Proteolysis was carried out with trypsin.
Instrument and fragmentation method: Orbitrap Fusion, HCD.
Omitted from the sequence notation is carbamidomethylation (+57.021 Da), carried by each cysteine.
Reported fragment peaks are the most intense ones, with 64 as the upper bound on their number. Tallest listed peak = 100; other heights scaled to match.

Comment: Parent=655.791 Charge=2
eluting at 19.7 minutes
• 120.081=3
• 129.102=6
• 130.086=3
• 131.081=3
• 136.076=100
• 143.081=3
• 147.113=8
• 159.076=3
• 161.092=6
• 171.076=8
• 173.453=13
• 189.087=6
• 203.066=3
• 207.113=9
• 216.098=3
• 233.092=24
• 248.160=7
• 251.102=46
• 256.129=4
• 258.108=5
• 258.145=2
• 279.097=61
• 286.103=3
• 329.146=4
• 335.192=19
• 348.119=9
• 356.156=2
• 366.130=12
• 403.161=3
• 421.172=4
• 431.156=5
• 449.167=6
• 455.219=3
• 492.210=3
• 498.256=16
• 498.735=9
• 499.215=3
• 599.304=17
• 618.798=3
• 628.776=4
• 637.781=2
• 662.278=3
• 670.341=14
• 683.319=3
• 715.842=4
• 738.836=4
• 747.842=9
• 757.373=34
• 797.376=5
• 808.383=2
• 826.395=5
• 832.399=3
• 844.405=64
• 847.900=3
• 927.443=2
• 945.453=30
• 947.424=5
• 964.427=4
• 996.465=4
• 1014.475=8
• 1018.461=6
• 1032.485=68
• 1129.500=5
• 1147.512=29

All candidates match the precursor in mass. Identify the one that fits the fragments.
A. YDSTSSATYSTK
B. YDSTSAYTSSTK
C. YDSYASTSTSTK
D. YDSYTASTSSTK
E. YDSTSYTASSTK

Answer: A
b and y ions matched in the spectrum: 13 for A, 10 for B, 8 for C, 8 for D and 10 for E.

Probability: 99%
Annotated peaks: y1-H2O = 129.102, y1-NH3 = 130.086, internal SA-CO = 131.081, immonium Y = 136.076, y1 = 147.113, internal SA = 159.076, internal ST-CO = 161.092, internal ST-H2O = 171.076, internal ST = 189.087, internal DS = 203.066, y2 = 248.160, a2 = 251.102, b2 = 279.097, y3 = 335.192, b3-H2O = 348.119, b3 = 366.130, b4-H2O = 449.167, y4 = 498.256, y5 = 599.304, y6 = 670.341, y7 = 757.373, y8-H2O = 826.395, y8 = 844.405, y9-H2O = 927.443, y9 = 945.453, y10-H2O = 1014.475, y10 = 1032.485, y11-H2O = 1129.500, y11 = 1147.512